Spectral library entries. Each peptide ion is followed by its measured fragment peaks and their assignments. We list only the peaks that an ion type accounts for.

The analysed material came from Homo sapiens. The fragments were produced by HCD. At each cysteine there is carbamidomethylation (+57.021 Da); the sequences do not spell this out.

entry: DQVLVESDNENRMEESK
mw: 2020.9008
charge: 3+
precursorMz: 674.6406
peakList:
- [244.092, 9999, "b_2"]
- [343.160, 2788, "b_3"]
- [234.144, 2683, "y_2"]
- [185.164, 2480, "internal VL-CO"]
- [129.102, 2455, "y_1-H2O"]
- [783.836, 2318, "y_13++"]
- [213.159, 2031, "internal VL"]
- [227.065, 1839, "b_2-NH3"]
- [734.305, 1760, "y_12++"]
- [840.382, 1755, "y_14++"]
- [147.112, 1581, "y_1"]
- [669.781, 1080, "y_11++"]
- [890.409, 905, "y_15++ isotope"]
- [130.086, 898, "y_1-NH3"]
- [229.118, 825, "internal VE"]
- [216.097, 825, "a_2"]
- [568.748, 775, "y_9++"]
- [226.081, 767, "b_2-H2O"]
- [889.906, 735, "y_15++"]
- [201.122, 704, "internal VE-CO"]
- [725.299, 695, "y_12-H2O++"]
- [326.133, 654, "b_3-NH3"]
- [102.055, 652, "imm. E"]
- [1136.486, 568, "y_9"]
- [217.081, 555, "internal ES"]
- [199.071, 517, "internal ES-H2O"]
- [216.133, 464, "y_2-H2O"]
- [345.175, 451, "y_3-H2O"]
- [189.086, 306, "internal ES-CO"]
- [725.784, 294, "y_12-NH3++"]
- [1467.585, 289, "y_12"]
- [893.409, 251, "y_7"]
- [363.188, 249, "y_3"]
- [623.269, 226, "y_5"]
- [439.221, 224, "b_4-NH3"]
- [775.327, 207, "y_13-NH3++"]
- [831.865, 191, "y_14-NH3++"]
- [101.071, 178, "imm. Q"]
Confidence: near certain, 99%

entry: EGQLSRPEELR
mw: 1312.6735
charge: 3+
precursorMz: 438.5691
peakList:
- [443.743, 9999, "y_7++"]
- [288.204, 9560, "y_2"]
- [297.121, 8232, "b_3-H2O"]
- [643.344, 6767, "y_5"]
- [500.286, 4914, "y_8++"]
- [169.062, 3798, "b_2-H2O"]
- [175.120, 3469, "y_1"]
- [186.088, 2741, "internal GQ"]
- [400.227, 1932, "y_6++"]
- [555.802, 1761, "y_9-NH3++"]
- [417.248, 1402, "y_3"]
- [244.142, 1263, "internal SR"]
- [322.176, 1116, "y_5++"]
- [158.093, 1017, "y_1-NH3"]
- [226.131, 942, "internal SR-H2O"]
- [470.239, 918, "internal SRPE"]
- [356.147, 821, "internal PEE"]
- [546.291, 777, "y_4"]
- [357.227, 665, "internal LSR"]
- [592.827, 607, "y_10++"]
- [271.177, 566, "y_2-NH3"]
- [512.247, 555, "internal RPEE"]
- [434.737, 502, "y_7-H2O++"]
- [491.281, 497, "y_8-H2O++"]
- [112.088, 489, "imm. R-NH3"]
- [869.445, 450, "y_7-NH3"]
- [625.335, 426, "y_5-H2O"]
- [391.713, 378, "y_6-NH3++"]
- [564.315, 370, "y_9++"]
- [528.280, 360, "y_4-H2O"]
- [555.312, 320, "y_9-H2O++"]
Confidence: near certain, 99%

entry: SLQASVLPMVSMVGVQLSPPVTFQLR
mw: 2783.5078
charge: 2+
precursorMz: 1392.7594
peakList:
- [957.548, 9999, "y_8"]
- [1044.585, 3571, "y_9"]
- [568.308, 2883, "b_6-H2O"]
- [2086.124, 2296, "y_19"]
- [1441.800, 2167, "y_13"]
- [1285.715, 2014, "y_11"]
- [664.377, 1462, "y_5"]
- [1157.665, 1087, "y_10"]
- [175.118, 1034, "y_1"]
- [586.320, 1004, "b_6"]
- [681.391, 962, "b_7-H2O"]
- [400.217, 914, "b_4"]
- [699.397, 534, "b_7"]
- [242.148, 445, "internal LQ"]
- [329.181, 439, "b_3"]
- [1758.969, 422, "y_16"]
- [328.167, 343, "internal PMV"]
- [120.081, 334, "imm. F"]
- [288.202, 318, "y_2"]
- [469.242, 309, "b_5-H2O"]
- [416.258, 280, "y_3"]
- [229.099, 231, "internal PM"]
- [200.103, 192, "internal QA"]
- [228.134, 187, "internal VQ"]
Confidence: near certain, 99%

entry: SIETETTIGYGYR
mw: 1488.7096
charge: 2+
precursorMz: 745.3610
peakList:
- [173.128, 9999, "a_2"]
- [615.288, 9574, "y_5"]
- [930.468, 7587, "y_8"]
- [1160.558, 5937, "y_10"]
- [1289.599, 4904, "y_11"]
- [829.421, 4440, "y_7"]
- [1059.506, 4350, "y_9"]
- [728.372, 4025, "y_6"]
- [201.123, 3689, "b_2"]
- [395.204, 2134, "y_3"]
- [558.267, 1561, "y_4"]
- [213.087, 1560, "internal ET-H2O"]
- [1271.587, 1332, "y_11-H2O"]
- [175.119, 1005, "y_1"]
- [330.166, 992, "b_3"]
- [231.097, 967, "internal ET"]
- [185.092, 859, "internal TT-H2O"]
- [413.205, 767, "b_4-H2O"]
- [431.213, 710, "b_4"]
- [542.245, 674, "b_5-H2O"]
- [136.076, 615, "imm. Y"]
- [1041.491, 502, "y_9-H2O"]
- [312.155, 380, "b_3-H2O"]
- [598.263, 369, "y_5-NH3"]
- [912.461, 335, "y_8-H2O"]
- [203.101, 330, "internal TT"]
- [243.133, 281, "internal IE"]
- [378.177, 231, "y_3-NH3"]
Confidence: near certain, 99%

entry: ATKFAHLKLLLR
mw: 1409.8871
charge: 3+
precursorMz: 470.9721
peakList:
- [642.470, 9999, "y_5"]
- [514.374, 9848, "y_4"]
- [555.864, 6679, "y_9++"]
- [755.554, 6474, "y_6"]
- [446.811, 4570, "y_7++"]
- [175.120, 3711, "y_1"]
- [619.912, 3508, "y_10++"]
- [356.174, 3315, "internal FAH"]
- [401.289, 3276, "y_3"]
- [110.072, 2531, "imm. H"]
- [482.330, 2447, "y_8++"]
- [892.614, 2091, "y_7"]
- [209.105, 2085, "internal AH"]
- [145.098, 2026, "a_2"]
- [251.152, 1837, "internal HL"]
- [963.651, 1643, "y_8"]
- [656.355, 1413, "b_6"]
- [469.259, 1182, "internal FAHL"]
- [120.082, 1155, "imm. F"]
- [322.189, 1103, "internal AHL"]
- [173.093, 1083, "b_2"]
- [484.270, 1047, "internal KFAH"]
- [288.205, 1042, "y_2"]
- [223.157, 914, "internal HL-CO"]
- [230.151, 840, "internal TK"]
- [271.178, 762, "y_2-NH3"]
- [670.436, 740, "y_11++"]
- [1110.721, 713, "y_9"]
- [242.187, 657, "internal LK"]
- [227.176, 615, "internal LL"]
- [625.446, 598, "y_5-NH3"]
- [199.182, 525, "internal LL-CO"]
- [212.140, 516, "internal TK-H2O"]
- [158.093, 495, "y_1-NH3"]
- [430.248, 493, "b_4-H2O"]
- [413.611, 475, "y_10+++"]
- [328.681, 469, "b_6++"]
- [321.738, 467, "y_5++"]
- [738.529, 403, "y_6-NH3"]
- [378.281, 399, "y_6++"]
- [628.361, 387, "a_6"]
- [448.258, 380, "b_4"]
- [181.109, 340, "internal AH-CO"]
- [355.272, 336, "internal LKL"]
Confidence: near certain, 99%